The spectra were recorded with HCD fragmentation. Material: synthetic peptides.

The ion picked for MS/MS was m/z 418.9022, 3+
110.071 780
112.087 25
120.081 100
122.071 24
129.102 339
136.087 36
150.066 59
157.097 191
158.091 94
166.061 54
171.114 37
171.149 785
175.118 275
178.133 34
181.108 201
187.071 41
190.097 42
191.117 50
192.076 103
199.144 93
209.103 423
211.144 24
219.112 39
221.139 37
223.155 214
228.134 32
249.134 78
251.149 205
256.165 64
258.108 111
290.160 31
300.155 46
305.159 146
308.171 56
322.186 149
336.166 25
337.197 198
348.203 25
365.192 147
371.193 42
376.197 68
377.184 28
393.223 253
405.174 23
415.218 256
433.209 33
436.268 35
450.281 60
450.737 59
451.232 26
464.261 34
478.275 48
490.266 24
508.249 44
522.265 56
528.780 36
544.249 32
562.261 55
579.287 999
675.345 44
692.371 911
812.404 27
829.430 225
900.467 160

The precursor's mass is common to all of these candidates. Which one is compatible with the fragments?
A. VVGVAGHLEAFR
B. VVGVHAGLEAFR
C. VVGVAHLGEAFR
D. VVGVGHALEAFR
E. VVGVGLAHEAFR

Selected: C, VVGVAHLGEAFR.

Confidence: firm
Fragment matches: y5 at 579.287, y6 at 692.371, a2 at 171.149, imm H at 110.071, internal AH at 209.103, internal VG-CO at 129.102, y1 at 175.118, y7 2+ at 415.218, y3 at 393.223, y7 at 829.430, internal HL-CO at 223.155, internal HL at 251.149, internal AH-CO at 181.108, internal VG at 157.097, y8 at 900.467, y2 at 322.186, internal GVAH at 365.192, y2-NH3 at 305.159, internal GEA at 258.108, imm F at 120.081, y1-NH3 at 158.091, b2 at 199.144, y3-NH3 at 376.197, b3 at 256.165, y8 2+ at 450.737, y4 at 522.265, internal VAH at 308.171, y5-NH3 at 562.261, internal AF-CO at 191.117, internal LGE at 300.155, y6-NH3 at 675.345, internal LGEA at 371.193, internal GE at 187.071, internal AF at 219.112, internal VA at 171.114, y10 2+ at 528.780, internal GVA at 228.134, y7-NH3 at 812.404, imm R-NH3 at 112.087, internal GEAF at 405.174